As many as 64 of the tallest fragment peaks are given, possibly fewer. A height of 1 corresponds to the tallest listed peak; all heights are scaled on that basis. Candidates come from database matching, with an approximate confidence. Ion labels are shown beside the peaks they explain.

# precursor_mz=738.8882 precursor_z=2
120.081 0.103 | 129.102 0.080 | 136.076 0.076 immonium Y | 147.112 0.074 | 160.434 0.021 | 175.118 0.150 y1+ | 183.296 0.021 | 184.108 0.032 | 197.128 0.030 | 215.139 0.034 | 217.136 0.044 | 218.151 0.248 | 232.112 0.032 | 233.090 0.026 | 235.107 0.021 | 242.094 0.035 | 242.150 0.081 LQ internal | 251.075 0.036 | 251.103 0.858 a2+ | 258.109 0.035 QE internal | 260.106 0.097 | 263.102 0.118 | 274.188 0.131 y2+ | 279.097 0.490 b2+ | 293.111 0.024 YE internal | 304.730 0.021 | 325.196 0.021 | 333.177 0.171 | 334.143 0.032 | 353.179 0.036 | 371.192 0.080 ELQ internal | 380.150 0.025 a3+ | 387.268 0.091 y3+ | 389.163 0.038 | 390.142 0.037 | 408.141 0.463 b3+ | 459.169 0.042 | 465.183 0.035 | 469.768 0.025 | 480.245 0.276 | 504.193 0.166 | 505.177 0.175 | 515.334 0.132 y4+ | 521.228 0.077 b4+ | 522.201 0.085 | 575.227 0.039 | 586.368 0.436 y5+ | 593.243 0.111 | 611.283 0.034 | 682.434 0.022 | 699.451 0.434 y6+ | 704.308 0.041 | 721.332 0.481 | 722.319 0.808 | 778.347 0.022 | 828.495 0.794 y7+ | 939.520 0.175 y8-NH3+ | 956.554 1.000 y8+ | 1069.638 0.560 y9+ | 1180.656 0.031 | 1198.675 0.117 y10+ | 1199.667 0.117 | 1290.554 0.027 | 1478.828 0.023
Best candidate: DYELQELAQIVR (almost certain)
Modified residues: none; Error: -0.1 ppm; Share of listed intensity explained: 61%; Precursor neutral mass: 1475.762 Da

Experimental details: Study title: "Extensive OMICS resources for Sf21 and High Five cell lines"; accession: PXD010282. The study's record names Spodoptera frugiperda and Trichoplusia ni. Sample details: strain: High Five; material: cells; extract: tryptic peptides, high pH reversed-phase prefractionated; method: MaxQuant Andromeda peak list, HCD FTMS. Digestion of the proteins employed trypsin. Where isotope peaks gave a fragment's charge, it was converted to its singly charged m/z.